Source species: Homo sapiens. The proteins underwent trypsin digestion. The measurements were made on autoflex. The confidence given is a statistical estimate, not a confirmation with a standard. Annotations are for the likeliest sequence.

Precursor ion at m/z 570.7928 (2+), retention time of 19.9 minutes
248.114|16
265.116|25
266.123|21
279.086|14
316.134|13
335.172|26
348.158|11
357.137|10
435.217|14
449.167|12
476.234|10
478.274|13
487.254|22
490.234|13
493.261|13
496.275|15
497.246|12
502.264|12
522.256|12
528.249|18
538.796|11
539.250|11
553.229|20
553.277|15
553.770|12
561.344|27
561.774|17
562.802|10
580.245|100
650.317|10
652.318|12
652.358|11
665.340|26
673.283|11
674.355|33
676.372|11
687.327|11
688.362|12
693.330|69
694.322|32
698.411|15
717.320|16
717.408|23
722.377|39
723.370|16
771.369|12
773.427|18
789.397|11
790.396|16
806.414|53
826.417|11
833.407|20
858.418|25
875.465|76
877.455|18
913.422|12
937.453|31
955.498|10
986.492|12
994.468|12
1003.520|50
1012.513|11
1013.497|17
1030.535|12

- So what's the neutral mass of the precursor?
  Neutral mass = 2 × (m/z − 1.00728) = 1139.571 Da.

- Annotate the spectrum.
  335.172: y3 +MGK
561.344: y5 +LL
875.465: y8 +AEN
1003.520: y9 +Q
502.264: y9^2
266.123: b2 +HQ
580.245: b5 +AEN
693.330: b6 +L
806.414: b7 +L
937.453: b8 +M
994.468: b9 +G
986.492: y9-NH3
493.261: y9-H2O^2
248.114: b2-H2O

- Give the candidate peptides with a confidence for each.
  HQAENLLMGK
Certainty: near certain, 99%